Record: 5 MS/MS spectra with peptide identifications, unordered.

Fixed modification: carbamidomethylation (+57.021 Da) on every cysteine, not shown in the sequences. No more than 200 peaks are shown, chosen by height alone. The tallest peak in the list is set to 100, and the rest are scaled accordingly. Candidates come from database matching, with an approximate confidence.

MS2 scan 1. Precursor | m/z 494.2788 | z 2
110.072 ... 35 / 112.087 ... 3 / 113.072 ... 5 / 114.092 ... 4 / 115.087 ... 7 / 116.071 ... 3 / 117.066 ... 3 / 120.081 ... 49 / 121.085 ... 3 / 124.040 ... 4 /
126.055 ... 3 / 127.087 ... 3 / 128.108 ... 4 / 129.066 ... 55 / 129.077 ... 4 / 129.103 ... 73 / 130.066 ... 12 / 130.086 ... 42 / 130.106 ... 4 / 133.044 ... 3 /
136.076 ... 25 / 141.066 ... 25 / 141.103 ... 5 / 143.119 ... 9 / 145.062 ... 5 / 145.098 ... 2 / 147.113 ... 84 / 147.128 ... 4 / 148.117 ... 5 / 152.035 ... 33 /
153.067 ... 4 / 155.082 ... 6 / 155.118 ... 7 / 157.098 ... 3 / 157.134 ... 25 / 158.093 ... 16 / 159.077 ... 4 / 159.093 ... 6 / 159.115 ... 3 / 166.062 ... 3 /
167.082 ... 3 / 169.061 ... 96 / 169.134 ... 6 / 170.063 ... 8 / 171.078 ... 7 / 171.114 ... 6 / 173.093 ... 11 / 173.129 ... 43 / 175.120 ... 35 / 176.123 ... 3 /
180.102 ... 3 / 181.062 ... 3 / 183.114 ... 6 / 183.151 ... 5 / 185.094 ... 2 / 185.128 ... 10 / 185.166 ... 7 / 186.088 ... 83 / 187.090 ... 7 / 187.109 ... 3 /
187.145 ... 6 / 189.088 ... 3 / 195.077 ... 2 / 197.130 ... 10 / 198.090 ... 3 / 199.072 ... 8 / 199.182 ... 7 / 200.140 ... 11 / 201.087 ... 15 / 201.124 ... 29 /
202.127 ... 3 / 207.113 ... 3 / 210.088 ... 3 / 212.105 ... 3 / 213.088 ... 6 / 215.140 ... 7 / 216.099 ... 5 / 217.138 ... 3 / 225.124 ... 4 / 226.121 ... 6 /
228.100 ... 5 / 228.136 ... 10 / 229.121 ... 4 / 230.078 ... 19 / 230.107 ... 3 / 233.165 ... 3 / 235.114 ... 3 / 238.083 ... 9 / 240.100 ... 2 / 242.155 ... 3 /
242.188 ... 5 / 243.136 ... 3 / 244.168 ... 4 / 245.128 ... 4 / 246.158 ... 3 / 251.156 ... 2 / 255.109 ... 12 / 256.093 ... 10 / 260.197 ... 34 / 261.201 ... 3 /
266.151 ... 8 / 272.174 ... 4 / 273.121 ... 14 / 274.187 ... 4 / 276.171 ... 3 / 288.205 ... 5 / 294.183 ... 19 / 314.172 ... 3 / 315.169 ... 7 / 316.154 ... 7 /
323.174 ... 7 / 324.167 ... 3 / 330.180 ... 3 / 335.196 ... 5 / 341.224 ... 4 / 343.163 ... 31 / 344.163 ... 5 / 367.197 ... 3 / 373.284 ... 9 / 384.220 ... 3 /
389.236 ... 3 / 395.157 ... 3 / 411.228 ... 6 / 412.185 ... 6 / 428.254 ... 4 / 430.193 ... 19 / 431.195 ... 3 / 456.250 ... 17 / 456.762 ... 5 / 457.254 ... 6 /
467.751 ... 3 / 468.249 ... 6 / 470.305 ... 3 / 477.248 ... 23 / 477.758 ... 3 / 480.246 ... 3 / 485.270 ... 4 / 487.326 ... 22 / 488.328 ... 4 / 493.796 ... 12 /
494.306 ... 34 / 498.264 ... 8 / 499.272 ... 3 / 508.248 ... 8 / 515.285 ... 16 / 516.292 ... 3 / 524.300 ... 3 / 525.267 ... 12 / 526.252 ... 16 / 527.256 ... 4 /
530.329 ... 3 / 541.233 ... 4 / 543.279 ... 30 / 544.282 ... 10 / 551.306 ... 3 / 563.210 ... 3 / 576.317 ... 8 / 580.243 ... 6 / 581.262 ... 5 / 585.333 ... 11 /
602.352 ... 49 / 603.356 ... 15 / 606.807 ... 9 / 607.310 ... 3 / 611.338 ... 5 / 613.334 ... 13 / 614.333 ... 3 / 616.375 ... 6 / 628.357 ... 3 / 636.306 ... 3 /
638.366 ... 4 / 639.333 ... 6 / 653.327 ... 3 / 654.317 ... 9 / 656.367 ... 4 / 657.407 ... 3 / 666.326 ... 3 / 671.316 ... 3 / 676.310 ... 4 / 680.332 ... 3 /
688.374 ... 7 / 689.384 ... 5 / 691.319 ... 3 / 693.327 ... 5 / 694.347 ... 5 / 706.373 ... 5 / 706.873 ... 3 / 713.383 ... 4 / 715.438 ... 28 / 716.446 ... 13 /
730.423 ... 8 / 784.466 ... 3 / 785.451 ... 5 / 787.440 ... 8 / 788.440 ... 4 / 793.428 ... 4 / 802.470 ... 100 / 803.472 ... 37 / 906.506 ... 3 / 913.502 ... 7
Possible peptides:
1. GQSLDNLIK (very high, 99%)
Modifications: none
Precursor mass error: +3.4 ppm
Bond coverage: 7 of 8
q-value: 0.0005
Taxon: Homo sapiens
Explained peaks:
m/z 802.47: y7+
m/z 169.06: b2-NH3+
m/z 147.11: y1+
m/z 186.09: b2+
m/z 129.10: y1-H2O+
m/z 602.35: y5+
m/z 130.09: y1-NH3+
m/z 803.47: y7+ 13C
m/z 260.20: y2+
m/z 343.16: internal LDN
m/z 715.44: y6+
m/z 487.33: y4+
m/z 430.19: internal SLDN
m/z 456.25: internal LDNL
m/z 158.09: a2+
m/z 603.36: y5+ 13C
m/z 273.12: b3+
m/z 716.45: y6+ 13C
m/z 255.11: b3-H2O+
m/z 256.09: b3-NH3+
m/z 373.28: y3+
m/z 170.06: b2-NH3+ 13C
m/z 187.09: b2+ 13C
m/z 913.50: y8-NH3+
m/z 316.15: internal SLD
m/z 457.25: internal LDNL 13C
m/z 456.76: y8-H2O++
m/z 344.16: internal LDN 13C
m/z 242.19: y2-H2O+
m/z 148.12: y1+ 13C
m/z 785.45: y7-NH3+
m/z 244.17: y4++
m/z 485.27: p-H2O++
m/z 488.33: y4+ 13C
m/z 130.11: y1-H2O+ 13C
m/z 245.13: a3+
m/z 261.20: y2+ 13C
m/z 784.47: y7-H2O+
m/z 431.20: internal SLDN 13C

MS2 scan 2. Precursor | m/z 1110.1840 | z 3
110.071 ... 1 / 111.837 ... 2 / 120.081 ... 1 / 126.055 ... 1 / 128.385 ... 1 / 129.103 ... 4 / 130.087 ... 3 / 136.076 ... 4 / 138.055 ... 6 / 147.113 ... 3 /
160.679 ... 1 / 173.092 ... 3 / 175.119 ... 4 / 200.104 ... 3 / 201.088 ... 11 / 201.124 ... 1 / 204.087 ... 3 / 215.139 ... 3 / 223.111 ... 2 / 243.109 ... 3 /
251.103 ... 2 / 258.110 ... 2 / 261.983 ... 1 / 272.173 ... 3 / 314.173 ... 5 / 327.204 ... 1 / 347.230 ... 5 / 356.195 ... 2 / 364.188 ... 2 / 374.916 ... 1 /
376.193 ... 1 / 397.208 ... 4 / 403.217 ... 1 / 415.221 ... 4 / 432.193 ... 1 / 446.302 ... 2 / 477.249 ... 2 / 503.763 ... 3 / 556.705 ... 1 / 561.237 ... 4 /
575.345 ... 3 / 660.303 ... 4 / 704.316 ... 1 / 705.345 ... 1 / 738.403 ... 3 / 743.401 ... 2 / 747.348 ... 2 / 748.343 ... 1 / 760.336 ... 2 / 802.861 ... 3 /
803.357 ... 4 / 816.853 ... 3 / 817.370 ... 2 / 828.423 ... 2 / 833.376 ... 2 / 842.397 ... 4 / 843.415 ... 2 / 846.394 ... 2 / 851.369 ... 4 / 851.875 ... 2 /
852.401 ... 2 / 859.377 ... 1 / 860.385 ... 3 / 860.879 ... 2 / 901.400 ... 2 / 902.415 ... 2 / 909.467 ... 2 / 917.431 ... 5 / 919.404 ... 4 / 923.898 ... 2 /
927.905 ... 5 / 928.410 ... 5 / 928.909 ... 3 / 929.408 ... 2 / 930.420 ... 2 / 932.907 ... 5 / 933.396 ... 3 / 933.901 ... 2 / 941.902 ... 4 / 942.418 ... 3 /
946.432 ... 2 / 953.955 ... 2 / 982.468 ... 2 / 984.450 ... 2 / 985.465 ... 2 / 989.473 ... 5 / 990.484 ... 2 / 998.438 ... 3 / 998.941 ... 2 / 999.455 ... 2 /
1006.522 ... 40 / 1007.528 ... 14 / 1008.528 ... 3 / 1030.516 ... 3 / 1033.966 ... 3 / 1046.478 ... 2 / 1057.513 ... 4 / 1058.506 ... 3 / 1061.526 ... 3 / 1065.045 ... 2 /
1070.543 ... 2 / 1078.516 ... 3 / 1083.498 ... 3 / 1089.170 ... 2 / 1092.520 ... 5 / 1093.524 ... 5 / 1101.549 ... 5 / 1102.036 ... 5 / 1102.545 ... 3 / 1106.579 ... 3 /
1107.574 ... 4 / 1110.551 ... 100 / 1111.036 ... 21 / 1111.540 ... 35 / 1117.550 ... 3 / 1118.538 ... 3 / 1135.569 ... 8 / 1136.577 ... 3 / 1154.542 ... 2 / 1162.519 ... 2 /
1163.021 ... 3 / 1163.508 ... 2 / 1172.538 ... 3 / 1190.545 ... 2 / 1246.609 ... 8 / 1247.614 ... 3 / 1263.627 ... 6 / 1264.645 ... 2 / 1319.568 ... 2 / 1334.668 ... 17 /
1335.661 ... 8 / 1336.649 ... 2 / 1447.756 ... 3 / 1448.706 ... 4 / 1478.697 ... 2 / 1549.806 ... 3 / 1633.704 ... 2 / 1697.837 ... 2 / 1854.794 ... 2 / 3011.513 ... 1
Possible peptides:
1. AEITFDDHKNGSCGVSYIAQEPGNYEVSIK (very high, 99%)
Modifications: only the fixed ones
Precursor mass error: -1.6 ppm
Bond coverage: 16 of 29
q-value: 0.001
Taxon: Homo sapiens
Explained peaks:
m/z 1006.52: y9+
m/z 1334.67: y12+
m/z 1007.53: y9+ 13C
m/z 201.09: b2+
m/z 1135.57: y10+
m/z 1335.66: y12+ 13C
m/z 1246.61: y11-NH3+
m/z 1263.63: y11+
m/z 932.91: b17-NH3++
m/z 314.17: b3+
m/z 347.23: y3+
m/z 415.22: b4+
m/z 129.10: y1-H2O+
m/z 136.08: immonium Y
m/z 1057.51: b9+
m/z 660.30: internal PGNYEV
m/z 397.21: b4-H2O+
m/z 561.24: internal PGNYE
m/z 851.37: b16-NH3++
m/z 173.09: a2+
m/z 147.11: y1+
m/z 738.40: y6+
m/z 1447.76: y13+
m/z 503.76: y9++
m/z 1247.61: y11-NH3+ 13C
m/z 215.14: y4-NH3++
m/z 1136.58: y10+ 13C
m/z 575.35: y5+
m/z 1008.53: y9+ 13C2
m/z 130.09: y1-NH3+
m/z 1117.55: y10-H2O+
m/z 1118.54: y10-NH3+
m/z 200.10: internal AQ
m/z 258.11: internal QE
m/z 851.88: b16-NH3++ 13C
m/z 909.47: y8+
m/z 1697.84: y15+
m/z 251.10: internal SY
m/z 446.30: y4+
m/z 364.19: internal SYI
m/z 432.19: internal PGNY
m/z 201.12: internal SI
m/z 110.07: immonium H
m/z 120.08: immonium F

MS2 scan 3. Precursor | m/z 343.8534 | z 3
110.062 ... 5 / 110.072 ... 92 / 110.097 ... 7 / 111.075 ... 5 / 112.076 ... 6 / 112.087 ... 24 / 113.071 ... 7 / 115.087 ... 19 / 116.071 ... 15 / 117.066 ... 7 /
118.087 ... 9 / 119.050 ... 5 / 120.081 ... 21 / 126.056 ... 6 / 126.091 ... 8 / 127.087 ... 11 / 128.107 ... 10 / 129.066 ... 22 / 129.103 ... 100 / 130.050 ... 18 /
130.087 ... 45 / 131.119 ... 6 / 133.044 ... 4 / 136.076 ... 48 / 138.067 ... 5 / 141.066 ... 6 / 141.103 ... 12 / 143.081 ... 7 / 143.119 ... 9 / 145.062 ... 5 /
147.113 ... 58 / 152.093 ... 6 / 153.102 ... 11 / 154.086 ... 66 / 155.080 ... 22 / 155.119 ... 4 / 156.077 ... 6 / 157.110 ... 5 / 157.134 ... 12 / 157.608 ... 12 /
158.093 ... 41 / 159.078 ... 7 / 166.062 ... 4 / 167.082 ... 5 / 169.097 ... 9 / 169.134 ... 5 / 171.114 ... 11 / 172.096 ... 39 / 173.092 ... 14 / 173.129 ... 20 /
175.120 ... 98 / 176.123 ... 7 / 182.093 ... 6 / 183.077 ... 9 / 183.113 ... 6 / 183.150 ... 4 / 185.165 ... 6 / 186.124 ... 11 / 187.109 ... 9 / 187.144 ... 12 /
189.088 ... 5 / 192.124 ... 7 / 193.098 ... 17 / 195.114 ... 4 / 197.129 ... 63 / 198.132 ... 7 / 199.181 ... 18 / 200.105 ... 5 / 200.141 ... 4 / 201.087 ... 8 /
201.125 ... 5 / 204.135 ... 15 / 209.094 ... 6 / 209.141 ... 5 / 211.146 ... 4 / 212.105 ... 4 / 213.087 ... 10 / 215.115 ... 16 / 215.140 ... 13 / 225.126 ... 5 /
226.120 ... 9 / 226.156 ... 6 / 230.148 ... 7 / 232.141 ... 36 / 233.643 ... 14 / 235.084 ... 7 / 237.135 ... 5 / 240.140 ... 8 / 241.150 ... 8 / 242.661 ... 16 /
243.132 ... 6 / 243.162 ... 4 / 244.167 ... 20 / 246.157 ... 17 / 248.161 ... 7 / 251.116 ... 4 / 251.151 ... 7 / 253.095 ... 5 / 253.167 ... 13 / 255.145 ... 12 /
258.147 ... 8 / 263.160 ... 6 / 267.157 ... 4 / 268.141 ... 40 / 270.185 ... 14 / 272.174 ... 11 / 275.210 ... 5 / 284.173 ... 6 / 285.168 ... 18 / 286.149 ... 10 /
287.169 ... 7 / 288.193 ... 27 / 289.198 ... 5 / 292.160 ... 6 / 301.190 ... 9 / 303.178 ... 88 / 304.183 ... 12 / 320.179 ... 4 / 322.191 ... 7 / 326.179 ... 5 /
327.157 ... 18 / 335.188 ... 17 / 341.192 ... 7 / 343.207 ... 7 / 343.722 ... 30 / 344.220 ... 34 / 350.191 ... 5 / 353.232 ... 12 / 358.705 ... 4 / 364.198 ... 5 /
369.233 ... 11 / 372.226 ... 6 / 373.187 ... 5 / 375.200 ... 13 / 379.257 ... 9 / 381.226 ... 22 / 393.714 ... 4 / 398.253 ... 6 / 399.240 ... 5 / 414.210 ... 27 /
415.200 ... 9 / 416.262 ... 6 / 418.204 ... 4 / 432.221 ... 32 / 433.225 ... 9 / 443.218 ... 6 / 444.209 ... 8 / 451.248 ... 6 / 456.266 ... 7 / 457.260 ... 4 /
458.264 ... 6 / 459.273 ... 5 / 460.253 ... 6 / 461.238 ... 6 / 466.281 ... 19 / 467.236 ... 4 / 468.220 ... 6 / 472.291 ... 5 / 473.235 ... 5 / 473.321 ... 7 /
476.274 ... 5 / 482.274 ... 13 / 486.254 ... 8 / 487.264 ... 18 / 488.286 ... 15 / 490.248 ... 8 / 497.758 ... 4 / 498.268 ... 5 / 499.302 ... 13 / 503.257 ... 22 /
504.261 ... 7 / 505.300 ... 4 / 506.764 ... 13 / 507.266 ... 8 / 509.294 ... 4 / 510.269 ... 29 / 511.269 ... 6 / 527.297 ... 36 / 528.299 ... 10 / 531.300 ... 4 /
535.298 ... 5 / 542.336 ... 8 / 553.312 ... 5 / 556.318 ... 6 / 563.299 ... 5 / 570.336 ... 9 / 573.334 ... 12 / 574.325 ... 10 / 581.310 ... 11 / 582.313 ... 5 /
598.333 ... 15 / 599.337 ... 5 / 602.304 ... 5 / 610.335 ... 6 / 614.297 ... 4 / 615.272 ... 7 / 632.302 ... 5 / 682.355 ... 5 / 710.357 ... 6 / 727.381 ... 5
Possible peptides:
1. QRLEAEAGR (very high, 99%)
Modifications: none
Precursor mass error: +2.0 ppm
Bond coverage: 8 of 8
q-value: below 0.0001
Taxon: Homo sapiens
Explained peaks:
m/z 175.12: y1+
m/z 303.18: y3+
m/z 158.09: y1-NH3+
m/z 268.14: b2-NH3+
m/z 232.14: y2+
m/z 527.30: b4+
m/z 432.22: y4+
m/z 510.27: b4-NH3+
m/z 414.21: y4-H2O+
m/z 112.09: immonium R-NH3
m/z 381.23: b3-NH3+
m/z 503.26: y5+
m/z 285.17: b2+
m/z 215.12: y2-NH3+
m/z 598.33: b5+
m/z 499.30: a4+
m/z 304.18: y3+ 13C
m/z 255.15: b4-H2O++
m/z 581.31: b5-NH3+
m/z 286.15: y3-NH3+
m/z 528.30: b4+ 13C
m/z 570.34: a5+
m/z 433.23: y4+ 13C
m/z 615.27: y6-NH3+
m/z 176.12: y1+ 13C
m/z 504.26: y5+ 13C
m/z 511.27: b4-NH3+ 13C
m/z 398.25: b3+
m/z 443.22: internal LEAE
m/z 451.25: y8++
m/z 152.09: y3++
m/z 582.31: b5-NH3+ 13C
m/z 157.11: y1-H2O+
m/z 632.30: y6+
m/z 727.38: b6+
m/z 399.24: internal RLE
m/z 599.34: b5+ 13C
m/z 614.30: y6-H2O+
m/z 267.16: b2-H2O+

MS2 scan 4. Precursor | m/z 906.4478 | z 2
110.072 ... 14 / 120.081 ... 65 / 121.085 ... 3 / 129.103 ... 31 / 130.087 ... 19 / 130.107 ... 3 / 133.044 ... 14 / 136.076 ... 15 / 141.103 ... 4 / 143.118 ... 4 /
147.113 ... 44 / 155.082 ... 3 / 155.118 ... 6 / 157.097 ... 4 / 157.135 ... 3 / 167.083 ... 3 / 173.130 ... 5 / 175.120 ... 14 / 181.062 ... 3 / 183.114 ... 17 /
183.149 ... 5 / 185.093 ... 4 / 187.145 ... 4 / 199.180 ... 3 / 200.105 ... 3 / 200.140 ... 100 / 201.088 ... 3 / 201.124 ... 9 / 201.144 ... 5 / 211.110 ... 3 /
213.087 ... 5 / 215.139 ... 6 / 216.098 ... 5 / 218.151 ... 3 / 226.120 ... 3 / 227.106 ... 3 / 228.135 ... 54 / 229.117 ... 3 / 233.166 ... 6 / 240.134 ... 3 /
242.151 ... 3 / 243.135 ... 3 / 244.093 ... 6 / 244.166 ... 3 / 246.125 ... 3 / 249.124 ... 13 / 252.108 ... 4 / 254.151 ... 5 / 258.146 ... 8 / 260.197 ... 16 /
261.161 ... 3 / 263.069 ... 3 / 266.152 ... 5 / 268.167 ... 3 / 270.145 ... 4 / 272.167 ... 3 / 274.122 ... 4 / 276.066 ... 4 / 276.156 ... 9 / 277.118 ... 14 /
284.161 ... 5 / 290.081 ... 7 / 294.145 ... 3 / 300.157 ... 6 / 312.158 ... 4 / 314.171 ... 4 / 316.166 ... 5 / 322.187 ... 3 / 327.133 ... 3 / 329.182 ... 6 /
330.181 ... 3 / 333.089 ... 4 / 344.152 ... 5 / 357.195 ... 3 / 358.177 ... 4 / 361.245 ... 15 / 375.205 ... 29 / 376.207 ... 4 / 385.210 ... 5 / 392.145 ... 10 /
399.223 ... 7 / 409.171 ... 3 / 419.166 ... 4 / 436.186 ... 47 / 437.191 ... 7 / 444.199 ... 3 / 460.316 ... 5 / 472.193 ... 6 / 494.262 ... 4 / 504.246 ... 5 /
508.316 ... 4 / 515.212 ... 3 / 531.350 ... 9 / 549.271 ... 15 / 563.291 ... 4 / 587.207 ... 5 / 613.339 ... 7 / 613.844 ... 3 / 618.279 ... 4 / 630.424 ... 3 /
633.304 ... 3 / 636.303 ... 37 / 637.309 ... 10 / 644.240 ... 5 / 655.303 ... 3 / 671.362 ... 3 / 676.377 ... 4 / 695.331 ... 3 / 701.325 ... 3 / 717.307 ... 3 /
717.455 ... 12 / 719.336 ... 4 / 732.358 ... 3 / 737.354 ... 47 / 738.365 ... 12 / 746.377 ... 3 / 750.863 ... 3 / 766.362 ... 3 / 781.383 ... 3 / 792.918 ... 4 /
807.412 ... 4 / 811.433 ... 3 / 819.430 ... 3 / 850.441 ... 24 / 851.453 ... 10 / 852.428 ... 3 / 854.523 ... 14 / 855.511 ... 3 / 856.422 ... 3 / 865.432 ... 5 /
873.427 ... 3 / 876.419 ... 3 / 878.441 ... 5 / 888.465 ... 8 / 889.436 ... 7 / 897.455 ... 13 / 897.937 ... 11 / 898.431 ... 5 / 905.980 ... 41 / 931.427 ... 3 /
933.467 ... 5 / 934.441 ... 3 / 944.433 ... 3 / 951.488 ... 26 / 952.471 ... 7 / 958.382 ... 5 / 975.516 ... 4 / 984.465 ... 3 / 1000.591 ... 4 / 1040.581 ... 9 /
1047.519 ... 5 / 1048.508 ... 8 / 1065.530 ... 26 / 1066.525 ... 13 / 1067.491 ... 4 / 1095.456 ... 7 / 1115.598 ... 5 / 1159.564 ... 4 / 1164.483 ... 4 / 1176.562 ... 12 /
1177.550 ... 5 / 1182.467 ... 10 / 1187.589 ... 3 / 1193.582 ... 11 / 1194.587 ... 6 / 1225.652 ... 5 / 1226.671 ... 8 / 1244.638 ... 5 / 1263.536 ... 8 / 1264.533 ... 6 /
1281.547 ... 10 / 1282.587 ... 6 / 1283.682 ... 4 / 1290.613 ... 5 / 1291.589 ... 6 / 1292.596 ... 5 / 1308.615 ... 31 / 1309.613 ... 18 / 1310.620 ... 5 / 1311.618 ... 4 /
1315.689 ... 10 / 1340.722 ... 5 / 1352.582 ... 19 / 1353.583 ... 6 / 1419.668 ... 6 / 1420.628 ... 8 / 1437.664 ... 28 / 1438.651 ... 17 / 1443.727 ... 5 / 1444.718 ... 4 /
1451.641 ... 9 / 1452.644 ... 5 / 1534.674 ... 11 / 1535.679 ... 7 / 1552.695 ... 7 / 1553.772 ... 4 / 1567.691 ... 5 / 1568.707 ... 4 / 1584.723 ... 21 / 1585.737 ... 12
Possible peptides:
1. [Gln->pyro-Glu]-QSLCDGQWHSVAVTIK (high, 90%)
Modifications: cyclisation to pyroglutamate on the N-terminus
Precursor mass error: +7.6 ppm
Bond coverage: 14 of 15
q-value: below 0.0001
Taxon: Homo sapiens
Explained peaks:
m/z 147.11: y1+
m/z 129.10: y1-H2O+
m/z 130.09: y1-NH3+
m/z 1352.58: b12+
m/z 260.20: y2+
m/z 361.25: y3+
m/z 110.07: immonium H
m/z 133.04: immonium C(cam)
m/z 854.52: y8+
m/z 897.46: p-H2O++
m/z 717.46: y7+
m/z 897.94: p-NH3++
m/z 1534.67: b14-H2O+
m/z 1182.47: b10+
m/z 1281.55: b11+
m/z 1040.58: y9+
m/z 531.35: y5+
m/z 1451.64: b13+
m/z 258.15: internal SVA
m/z 1263.54: b11-H2O+
m/z 613.34: y11++
m/z 1095.46: b9+
m/z 1535.68: b14-H2O+ 13C
m/z 1552.70: b14+
m/z 472.19: b4+
m/z 1353.58: b12+ 13C
m/z 1264.53: b11-H2O+ 13C
m/z 284.16: a3+
m/z 898.43: p-NH3++ 13C
m/z 1340.72: y12+
m/z 587.21: b5+
m/z 1225.65: y11+
m/z 644.24: b6+
m/z 1452.64: b13+ 13C
m/z 958.38: b8+
m/z 460.32: y4+
m/z 312.16: b3+
m/z 807.41: y14++
m/z 333.09: internal CDG
m/z 294.15: b3-H2O+
m/z 750.86: y13++
m/z 717.31: b13-H2O++
m/z 181.06: b2-H2O+
m/z 130.11: y1-H2O+ 13C
m/z 630.42: y6+
m/z 613.84: y11++ 13C
m/z 240.13: internal SVA-H2O

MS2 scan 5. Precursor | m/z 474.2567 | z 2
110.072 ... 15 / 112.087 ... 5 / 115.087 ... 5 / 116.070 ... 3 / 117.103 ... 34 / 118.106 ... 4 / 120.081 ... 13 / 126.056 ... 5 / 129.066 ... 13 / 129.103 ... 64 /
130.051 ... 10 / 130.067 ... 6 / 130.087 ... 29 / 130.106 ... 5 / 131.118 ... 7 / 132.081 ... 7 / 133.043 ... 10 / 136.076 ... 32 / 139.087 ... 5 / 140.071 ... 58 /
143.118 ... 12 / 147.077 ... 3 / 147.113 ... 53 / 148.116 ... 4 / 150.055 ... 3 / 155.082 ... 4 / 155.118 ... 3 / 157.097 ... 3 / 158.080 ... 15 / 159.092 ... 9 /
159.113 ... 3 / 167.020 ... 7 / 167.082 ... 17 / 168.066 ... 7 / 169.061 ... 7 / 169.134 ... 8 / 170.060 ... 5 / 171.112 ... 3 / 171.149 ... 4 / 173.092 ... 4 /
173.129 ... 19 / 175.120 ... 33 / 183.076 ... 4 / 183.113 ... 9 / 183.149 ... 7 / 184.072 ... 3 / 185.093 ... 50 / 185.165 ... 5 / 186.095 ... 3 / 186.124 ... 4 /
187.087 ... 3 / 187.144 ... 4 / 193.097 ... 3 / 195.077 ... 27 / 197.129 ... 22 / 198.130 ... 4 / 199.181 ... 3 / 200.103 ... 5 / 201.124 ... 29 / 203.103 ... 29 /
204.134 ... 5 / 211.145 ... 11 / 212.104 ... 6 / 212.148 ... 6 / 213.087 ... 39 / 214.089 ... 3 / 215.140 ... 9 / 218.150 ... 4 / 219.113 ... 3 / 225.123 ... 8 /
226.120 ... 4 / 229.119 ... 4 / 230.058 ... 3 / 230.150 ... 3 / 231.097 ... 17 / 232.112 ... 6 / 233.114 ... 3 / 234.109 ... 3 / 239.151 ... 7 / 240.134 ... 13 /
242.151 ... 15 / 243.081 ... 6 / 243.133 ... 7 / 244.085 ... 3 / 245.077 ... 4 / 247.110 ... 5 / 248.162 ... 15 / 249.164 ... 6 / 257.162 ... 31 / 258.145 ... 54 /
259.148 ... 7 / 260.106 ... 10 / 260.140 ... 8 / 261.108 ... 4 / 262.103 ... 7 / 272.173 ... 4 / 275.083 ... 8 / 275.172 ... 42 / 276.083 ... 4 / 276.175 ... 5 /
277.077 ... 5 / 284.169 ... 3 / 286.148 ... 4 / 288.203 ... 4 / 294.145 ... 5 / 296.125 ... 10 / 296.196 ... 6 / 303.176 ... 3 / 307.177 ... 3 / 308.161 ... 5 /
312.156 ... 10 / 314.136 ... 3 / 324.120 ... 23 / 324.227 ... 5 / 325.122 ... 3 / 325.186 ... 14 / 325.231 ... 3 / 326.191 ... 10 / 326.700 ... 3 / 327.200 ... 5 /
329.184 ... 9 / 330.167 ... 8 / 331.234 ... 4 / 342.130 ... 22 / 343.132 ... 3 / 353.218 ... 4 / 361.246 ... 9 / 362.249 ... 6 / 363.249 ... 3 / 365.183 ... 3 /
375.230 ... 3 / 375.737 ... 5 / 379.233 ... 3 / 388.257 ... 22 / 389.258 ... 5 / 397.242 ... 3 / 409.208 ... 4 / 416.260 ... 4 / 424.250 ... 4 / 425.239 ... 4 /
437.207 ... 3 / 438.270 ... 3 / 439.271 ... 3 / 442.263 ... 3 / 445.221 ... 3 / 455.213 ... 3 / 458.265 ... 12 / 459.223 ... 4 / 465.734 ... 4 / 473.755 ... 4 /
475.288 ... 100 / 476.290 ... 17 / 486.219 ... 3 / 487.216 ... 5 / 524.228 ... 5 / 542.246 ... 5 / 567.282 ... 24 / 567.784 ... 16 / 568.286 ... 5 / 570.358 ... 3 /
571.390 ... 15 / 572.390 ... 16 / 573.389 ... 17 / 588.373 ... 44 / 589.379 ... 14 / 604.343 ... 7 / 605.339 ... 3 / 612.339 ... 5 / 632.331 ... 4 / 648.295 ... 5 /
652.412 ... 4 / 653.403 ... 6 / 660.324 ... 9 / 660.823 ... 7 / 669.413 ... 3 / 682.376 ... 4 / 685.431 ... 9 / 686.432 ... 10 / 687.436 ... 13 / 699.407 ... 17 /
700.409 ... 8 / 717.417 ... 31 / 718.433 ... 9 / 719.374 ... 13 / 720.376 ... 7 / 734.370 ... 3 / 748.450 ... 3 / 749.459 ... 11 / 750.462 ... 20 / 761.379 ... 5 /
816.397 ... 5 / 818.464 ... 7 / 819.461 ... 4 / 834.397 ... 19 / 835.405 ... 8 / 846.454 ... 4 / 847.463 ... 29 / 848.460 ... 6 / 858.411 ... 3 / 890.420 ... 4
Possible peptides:
1. ETELSLQK (very high, 99%)
Modifications: none
Precursor mass error: +1.8 ppm
Bond coverage: 6 of 7
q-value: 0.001
Taxon: Homo sapiens
Explained peaks:
m/z 129.10: y1-H2O+
m/z 258.15: y2-NH3+
m/z 147.11: y1+
m/z 588.37: y5+
m/z 275.17: y2+
m/z 213.09: b2-H2O+
m/z 717.42: y6+
m/z 257.16: y2-H2O+
m/z 203.10: a2+
m/z 130.09: y1-NH3+
m/z 342.13: b3-H2O+
m/z 388.26: y3+
m/z 699.41: y6-H2O+
m/z 231.10: b2+
m/z 589.38: y5+ 13C
m/z 458.27: y4-NH3+
m/z 312.16: internal ELS-H2O
m/z 329.18: internal SLQ
m/z 700.41: y6-H2O+ 13C
m/z 330.17: internal ELS
m/z 259.15: y2-NH3+ 13C
m/z 818.46: y7+
m/z 389.26: y3+ 13C
m/z 276.18: y2+ 13C
m/z 542.25: b5-H2O+
m/z 148.12: y1+ 13C
m/z 819.46: y7+ 13C
m/z 343.13: b3-H2O+ 13C
m/z 214.09: b2-H2O+ 13C
m/z 455.21: b4-H2O+
m/z 570.36: y5-H2O+

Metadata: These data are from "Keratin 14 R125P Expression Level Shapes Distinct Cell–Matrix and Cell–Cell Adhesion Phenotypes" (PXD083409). The sample was taken from Homo sapiens. Sample details: material: integrin adhesion complexes from keratinocytes; time: 72 h culture; extract: DTBP-crosslinked integrin adhesion complex isolation, in-gel trypsin digestion. Enzyme: trypsin. Measurements were performed with Q Exactive HF as the instrument.